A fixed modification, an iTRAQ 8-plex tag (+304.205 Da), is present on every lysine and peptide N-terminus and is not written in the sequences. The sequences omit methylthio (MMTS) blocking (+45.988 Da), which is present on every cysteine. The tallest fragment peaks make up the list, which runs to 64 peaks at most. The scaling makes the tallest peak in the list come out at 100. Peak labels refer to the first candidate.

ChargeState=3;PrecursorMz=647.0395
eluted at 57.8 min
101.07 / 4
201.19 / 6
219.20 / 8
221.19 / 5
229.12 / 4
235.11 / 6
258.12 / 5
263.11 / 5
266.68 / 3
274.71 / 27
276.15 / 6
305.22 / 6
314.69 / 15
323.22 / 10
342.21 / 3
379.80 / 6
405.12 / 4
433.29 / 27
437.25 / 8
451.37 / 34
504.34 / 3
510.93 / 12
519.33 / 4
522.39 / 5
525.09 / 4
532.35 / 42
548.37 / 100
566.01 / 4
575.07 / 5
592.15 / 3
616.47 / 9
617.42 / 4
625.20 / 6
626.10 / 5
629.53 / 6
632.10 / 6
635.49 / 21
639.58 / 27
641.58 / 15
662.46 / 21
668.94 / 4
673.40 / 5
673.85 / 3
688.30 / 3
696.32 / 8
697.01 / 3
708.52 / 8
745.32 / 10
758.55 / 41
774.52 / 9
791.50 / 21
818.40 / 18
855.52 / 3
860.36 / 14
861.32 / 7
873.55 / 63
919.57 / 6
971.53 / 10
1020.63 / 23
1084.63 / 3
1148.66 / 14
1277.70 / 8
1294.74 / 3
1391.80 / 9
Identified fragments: 274.71 [y2(2+)], 433.29 [b1], 437.25 [b5(2+)], 451.37 [y1], 504.34 [a2], 510.93 [b6(2+)], 532.35 [b2], 548.37 [y2], 566.01 [b7-H2O(2+)], 575.07 [b7(2+)], 639.58 [b8(2+)], 662.46 [y3], 758.55 [b4], 774.52 [y4-NH3], 791.50 [y4], 855.52 [b5-H2O], 873.55 [b5], 919.57 [y5], 1020.63 [b6], 1148.66 [b7], 1277.70 [b8], 1294.74 [y8], 1391.80 [b9]
First choice: QVLIDFQENPK 99%
Mods: only the fixed ones
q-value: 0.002
Observed mass: 1938.097 Da

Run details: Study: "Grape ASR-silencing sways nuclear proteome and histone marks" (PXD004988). In terms of species, the sample is from Vitis vinifera. Sample conditions: strain: 41B embryogenic cell line; material: nuclei of embryogenic suspension cells; medium: half-strength MS medium with glycerol, maltose and naphthoxyacetic acid; extract: NaCl fraction (nucleosolic proteins); itraq mix: wild type (4 channels) and VvMSA-RNAi (4 channels). Protease used: trypsin. MS used: LTQ Orbitrap Velos. Fragment tolerance: 0.5 m/z.